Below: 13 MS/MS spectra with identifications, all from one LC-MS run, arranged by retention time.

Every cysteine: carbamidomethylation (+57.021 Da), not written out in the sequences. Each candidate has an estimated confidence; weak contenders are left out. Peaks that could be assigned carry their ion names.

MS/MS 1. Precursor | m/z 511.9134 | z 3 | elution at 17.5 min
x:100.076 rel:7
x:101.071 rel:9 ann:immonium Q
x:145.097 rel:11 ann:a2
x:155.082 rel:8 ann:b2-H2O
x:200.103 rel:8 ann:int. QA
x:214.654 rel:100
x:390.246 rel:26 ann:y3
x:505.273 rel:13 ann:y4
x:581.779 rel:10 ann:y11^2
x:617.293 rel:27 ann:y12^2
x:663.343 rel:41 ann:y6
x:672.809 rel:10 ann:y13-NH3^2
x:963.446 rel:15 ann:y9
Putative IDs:
1. ATQAAQDGQSADSRK | highly likely
Mass error: +0.3 ppm
Intensity explained: 62%
Bond coverage: 6 of 14
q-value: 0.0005

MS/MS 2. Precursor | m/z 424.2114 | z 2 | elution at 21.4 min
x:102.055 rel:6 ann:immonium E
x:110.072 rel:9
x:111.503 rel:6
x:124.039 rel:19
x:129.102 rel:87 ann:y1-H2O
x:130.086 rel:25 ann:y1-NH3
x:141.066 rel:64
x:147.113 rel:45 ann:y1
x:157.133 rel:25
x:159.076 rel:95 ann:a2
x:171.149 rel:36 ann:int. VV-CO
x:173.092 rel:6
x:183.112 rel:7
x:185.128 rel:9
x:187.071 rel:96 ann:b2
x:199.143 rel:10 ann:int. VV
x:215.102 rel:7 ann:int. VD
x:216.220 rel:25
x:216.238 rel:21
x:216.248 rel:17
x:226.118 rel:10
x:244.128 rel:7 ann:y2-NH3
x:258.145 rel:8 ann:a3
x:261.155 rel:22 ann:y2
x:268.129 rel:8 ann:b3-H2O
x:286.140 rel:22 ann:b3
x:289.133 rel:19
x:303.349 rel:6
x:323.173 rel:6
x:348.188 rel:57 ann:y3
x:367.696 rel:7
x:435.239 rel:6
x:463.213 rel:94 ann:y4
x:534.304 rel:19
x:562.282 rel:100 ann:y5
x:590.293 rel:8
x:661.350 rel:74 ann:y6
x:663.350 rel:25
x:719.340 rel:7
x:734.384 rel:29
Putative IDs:
1. GEVVDSNK | almost certain
Mass error: -0.1 ppm
Intensity explained: 70%
Bond coverage: 6 of 7
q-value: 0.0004
Source protein: Peptidyl-prolyl cis-trans isomerase (NAMH_0330, B9L7Z5)

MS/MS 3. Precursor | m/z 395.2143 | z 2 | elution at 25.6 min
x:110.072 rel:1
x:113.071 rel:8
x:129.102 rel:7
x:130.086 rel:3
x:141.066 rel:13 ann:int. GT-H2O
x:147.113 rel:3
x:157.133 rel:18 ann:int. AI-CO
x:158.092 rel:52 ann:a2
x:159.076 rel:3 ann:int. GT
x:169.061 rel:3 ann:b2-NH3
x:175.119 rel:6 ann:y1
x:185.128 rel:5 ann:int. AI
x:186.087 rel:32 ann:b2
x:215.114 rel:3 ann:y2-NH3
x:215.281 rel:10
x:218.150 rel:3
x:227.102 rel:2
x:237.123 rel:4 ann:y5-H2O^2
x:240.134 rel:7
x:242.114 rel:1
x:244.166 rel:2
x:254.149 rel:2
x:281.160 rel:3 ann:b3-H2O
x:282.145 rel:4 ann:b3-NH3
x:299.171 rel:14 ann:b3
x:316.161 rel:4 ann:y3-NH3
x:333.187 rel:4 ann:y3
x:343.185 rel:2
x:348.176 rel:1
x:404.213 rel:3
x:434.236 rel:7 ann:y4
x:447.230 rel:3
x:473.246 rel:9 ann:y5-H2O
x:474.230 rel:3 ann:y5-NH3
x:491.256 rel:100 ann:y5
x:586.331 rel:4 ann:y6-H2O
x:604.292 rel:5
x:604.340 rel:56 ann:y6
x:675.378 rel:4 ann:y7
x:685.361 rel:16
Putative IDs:
1. NAIGTTGR | almost certain
Mass error: -0.0 ppm
Intensity explained: 82%
Bond coverage: 6 of 7
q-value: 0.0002
Source protein: Adenylosuccinate synthetase (purA, B9L6S4)

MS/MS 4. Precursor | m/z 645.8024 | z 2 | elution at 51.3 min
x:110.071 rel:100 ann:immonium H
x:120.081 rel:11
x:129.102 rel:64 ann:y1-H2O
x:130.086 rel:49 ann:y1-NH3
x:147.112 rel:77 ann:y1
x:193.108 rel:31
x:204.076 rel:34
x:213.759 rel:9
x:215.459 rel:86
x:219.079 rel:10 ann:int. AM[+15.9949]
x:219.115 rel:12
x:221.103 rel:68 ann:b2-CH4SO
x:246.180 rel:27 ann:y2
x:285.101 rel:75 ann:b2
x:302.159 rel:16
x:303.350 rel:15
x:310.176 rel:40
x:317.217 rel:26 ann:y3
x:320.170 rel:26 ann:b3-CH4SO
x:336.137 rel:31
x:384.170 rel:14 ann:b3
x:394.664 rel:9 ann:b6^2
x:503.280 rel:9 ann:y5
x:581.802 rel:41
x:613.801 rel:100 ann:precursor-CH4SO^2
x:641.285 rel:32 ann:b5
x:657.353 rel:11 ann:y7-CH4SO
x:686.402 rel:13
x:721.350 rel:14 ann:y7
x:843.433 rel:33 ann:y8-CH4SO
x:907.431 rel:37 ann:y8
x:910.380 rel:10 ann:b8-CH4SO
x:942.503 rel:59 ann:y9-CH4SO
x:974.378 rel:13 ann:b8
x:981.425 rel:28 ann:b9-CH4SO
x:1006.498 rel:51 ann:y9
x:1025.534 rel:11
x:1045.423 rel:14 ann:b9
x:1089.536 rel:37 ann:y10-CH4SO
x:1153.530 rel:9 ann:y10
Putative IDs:
1. HM[+15.9949]VWAM[+15.9949]ADAVK | almost certain
Mass error: +0.5 ppm
Intensity explained: 74%
Bond coverage: 9 of 10
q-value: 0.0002
Source protein: Rubrerythrin subfamily (NAMH_1225, B9L5I0)

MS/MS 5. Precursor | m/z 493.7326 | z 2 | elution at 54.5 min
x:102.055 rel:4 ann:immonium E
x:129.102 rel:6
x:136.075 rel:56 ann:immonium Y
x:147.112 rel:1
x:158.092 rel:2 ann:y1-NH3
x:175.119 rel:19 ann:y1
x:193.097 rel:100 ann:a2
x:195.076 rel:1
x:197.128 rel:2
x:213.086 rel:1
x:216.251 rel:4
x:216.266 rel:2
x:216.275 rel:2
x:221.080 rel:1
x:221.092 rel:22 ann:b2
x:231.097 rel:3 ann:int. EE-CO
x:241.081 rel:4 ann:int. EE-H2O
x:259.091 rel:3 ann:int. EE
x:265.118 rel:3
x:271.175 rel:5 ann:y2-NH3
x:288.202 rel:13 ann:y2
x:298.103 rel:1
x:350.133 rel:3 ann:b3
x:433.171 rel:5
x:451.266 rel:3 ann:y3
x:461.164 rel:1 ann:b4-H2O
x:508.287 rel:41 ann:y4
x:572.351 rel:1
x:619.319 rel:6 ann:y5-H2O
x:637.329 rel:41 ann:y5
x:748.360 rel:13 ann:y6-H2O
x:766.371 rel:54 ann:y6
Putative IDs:
1. GYEEGYLR | almost certain
Mass error: +0.1 ppm
Intensity explained: 93%
Bond coverage: 6 of 7
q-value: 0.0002
Source protein: Fumarate hydratase, alpha subunit (NAMH_1233, B9L5I8)

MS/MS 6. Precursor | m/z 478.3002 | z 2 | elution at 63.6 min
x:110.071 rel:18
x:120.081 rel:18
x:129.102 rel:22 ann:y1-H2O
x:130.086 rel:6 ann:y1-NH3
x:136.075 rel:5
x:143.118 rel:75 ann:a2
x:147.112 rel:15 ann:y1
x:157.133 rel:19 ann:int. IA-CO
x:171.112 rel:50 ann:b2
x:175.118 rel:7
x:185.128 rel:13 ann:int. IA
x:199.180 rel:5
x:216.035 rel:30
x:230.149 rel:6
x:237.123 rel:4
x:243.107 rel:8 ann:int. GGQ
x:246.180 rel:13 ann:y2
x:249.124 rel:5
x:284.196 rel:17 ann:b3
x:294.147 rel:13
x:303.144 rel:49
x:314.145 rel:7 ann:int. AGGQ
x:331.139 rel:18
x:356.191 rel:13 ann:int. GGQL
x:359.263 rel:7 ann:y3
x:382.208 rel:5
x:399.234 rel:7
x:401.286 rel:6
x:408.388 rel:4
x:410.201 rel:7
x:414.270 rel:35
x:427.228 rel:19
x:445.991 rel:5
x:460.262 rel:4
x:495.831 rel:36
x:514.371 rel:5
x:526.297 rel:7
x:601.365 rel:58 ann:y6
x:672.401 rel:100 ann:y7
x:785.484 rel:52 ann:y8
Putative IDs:
1. AVIAGGQLVK | almost certain
Mass error: -0.4 ppm
Intensity explained: 60%
Bond coverage: 6 of 9
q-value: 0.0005
Source protein: Rhodanese domain-containing protein (NAMH_0579, B9L8N8)

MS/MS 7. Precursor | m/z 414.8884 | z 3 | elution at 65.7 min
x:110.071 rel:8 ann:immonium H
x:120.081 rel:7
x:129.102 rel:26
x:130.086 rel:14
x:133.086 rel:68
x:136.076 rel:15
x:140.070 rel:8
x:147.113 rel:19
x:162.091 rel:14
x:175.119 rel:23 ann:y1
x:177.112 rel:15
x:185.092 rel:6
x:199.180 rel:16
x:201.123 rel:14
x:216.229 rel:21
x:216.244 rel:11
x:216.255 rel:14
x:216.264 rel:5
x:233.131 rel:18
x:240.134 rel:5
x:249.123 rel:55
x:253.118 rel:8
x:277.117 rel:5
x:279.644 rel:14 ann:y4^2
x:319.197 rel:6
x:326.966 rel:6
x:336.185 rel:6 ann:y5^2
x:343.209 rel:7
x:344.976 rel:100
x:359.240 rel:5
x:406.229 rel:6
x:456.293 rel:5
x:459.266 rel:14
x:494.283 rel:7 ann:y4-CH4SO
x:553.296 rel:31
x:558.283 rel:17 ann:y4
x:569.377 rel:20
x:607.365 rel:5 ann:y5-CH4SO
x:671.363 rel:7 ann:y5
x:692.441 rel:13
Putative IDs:
1. ETDIILHM[+15.9949]VR | highly likely
Mass error: -0.4 ppm
Intensity explained: 13%
Bond coverage: 3 of 9
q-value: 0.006
Source protein: Ribosome-binding ATPase YchF (ychF, B9L9L4)

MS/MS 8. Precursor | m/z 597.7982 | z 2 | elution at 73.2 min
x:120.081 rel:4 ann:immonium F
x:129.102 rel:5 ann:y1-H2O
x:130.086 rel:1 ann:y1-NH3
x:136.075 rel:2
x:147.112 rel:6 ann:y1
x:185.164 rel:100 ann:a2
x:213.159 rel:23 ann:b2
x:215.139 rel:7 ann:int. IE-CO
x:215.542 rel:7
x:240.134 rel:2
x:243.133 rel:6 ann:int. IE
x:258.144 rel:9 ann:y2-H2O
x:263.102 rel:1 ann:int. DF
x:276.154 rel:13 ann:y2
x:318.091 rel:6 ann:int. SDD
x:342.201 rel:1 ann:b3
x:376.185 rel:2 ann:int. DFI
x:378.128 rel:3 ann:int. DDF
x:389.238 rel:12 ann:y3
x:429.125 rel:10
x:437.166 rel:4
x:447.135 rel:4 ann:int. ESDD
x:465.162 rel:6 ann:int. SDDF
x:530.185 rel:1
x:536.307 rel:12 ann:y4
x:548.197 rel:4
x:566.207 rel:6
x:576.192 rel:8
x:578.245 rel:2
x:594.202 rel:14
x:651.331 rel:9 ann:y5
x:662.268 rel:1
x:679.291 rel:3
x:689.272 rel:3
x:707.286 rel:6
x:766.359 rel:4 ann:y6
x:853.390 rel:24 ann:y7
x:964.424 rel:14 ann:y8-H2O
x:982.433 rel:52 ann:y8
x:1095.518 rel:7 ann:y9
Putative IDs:
1. VIESDDFIEK | almost certain
Mass error: +0.2 ppm
Intensity explained: 82%
Bond coverage: 9 of 9
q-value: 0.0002
Source protein: Acetolactate synthase small subunit (ilvN, B9L9A5)

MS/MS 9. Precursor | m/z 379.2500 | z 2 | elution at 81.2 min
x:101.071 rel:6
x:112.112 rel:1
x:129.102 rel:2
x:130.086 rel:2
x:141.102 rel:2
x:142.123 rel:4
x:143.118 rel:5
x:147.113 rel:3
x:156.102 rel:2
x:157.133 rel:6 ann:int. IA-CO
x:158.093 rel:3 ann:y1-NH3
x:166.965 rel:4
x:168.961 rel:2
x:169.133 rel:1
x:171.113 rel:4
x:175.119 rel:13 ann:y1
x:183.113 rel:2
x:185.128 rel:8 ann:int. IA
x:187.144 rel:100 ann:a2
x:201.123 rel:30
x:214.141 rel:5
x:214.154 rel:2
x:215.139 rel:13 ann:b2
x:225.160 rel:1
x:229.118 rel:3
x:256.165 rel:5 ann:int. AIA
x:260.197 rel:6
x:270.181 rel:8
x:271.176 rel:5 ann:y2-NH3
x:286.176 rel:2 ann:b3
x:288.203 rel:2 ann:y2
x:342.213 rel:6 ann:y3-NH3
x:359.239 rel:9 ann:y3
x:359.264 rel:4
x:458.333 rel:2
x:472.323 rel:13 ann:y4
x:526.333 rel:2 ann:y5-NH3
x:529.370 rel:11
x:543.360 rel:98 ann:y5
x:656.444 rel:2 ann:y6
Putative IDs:
1. TIAIALR | almost certain
Mass error: -0.4 ppm
Intensity explained: 72%
Bond coverage: 6 of 6
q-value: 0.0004
Source protein: Heat shock protein HslVU, ATPase subunit HslU (hslU, B9L5M3)

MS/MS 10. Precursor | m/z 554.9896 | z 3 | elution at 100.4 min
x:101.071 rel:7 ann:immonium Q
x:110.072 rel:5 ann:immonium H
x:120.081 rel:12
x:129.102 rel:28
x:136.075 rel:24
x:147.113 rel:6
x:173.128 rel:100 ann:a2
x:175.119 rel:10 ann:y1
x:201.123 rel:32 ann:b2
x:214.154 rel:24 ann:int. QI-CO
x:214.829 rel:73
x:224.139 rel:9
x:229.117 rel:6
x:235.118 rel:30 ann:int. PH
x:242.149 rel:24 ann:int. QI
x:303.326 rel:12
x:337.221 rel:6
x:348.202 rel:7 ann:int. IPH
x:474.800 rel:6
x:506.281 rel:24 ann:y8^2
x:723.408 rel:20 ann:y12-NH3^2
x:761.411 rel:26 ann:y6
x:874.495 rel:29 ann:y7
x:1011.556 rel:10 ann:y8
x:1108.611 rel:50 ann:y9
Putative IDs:
1. TVQIIPHITDEIKR | highly likely
Mass error: +0.3 ppm
Intensity explained: 69%
Bond coverage: 6 of 13
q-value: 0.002
Source protein: CTP synthase (pyrG, B9L7R9)

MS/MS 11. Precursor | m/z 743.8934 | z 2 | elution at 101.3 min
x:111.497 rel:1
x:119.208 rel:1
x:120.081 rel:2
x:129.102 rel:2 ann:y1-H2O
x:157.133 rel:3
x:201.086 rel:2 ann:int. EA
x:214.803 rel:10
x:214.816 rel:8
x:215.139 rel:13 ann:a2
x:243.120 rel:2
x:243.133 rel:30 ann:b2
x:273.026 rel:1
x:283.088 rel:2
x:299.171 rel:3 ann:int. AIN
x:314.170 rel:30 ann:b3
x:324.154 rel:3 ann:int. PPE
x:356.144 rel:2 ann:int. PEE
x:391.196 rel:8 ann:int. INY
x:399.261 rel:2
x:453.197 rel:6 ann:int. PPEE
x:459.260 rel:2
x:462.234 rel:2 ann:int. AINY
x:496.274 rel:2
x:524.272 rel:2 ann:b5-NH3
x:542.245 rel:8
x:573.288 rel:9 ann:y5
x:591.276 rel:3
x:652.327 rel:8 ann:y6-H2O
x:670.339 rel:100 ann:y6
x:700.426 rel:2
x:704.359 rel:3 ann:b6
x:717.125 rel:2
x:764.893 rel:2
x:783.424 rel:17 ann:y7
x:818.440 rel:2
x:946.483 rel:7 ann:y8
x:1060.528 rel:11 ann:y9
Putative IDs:
1. IEAINYLPPEEAK | almost certain
Mass error: +0.5 ppm
Intensity explained: 83%
Bond coverage: 7 of 12
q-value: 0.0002
Source protein: Transcription termination factor Rho (rho, B9L8I1)

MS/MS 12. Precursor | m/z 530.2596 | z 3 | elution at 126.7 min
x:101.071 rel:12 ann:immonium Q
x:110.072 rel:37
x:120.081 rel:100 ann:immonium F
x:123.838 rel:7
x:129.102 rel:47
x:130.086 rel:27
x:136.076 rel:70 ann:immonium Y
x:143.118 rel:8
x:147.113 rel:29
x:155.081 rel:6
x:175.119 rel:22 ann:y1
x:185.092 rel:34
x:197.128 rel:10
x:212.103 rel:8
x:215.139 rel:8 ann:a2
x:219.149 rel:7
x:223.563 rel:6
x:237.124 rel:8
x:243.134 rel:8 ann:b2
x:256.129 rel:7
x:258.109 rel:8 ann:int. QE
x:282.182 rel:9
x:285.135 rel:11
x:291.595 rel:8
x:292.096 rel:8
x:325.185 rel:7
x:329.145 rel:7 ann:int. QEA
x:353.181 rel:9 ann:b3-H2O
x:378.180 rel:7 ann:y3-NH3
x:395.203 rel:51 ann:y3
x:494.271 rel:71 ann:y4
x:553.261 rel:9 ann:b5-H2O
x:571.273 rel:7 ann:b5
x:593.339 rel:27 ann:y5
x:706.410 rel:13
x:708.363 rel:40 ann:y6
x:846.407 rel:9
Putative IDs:
1. ELQEAYFDVVYGR | almost certain
Mass error: +0.0 ppm
Intensity explained: 60%
Bond coverage: 7 of 12
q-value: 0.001
Source protein: Branched-chain-amino-acid aminotransferase (ilvE, B9L6G0)

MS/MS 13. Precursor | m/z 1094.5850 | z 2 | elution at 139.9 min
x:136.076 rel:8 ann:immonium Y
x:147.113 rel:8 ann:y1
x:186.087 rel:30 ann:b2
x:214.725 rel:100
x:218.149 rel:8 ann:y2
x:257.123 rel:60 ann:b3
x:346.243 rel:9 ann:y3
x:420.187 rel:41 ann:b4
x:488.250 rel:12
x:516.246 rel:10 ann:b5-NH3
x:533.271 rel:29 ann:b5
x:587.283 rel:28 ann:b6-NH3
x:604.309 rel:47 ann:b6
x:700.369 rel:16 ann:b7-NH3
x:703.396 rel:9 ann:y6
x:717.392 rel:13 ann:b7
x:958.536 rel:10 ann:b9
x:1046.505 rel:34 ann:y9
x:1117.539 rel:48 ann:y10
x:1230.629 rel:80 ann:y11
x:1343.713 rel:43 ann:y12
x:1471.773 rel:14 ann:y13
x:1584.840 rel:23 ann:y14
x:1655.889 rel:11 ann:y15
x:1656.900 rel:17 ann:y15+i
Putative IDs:
1. NAAYLALQILANNDDELKAK | almost certain
Mass error: +0.9 ppm
Intensity explained: 84%
Bond coverage: 14 of 19
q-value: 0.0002
Source protein: N5-carboxyaminoimidazole ribonucleotide mutase (purE, B9L665)

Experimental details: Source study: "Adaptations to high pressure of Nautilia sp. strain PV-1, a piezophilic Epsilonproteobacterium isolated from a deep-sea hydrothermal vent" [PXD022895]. The analysed material came from Nautilia sp. PV-1. Peptides were generated by digestion with trypsin. These spectra were measured on Q Exactive HF.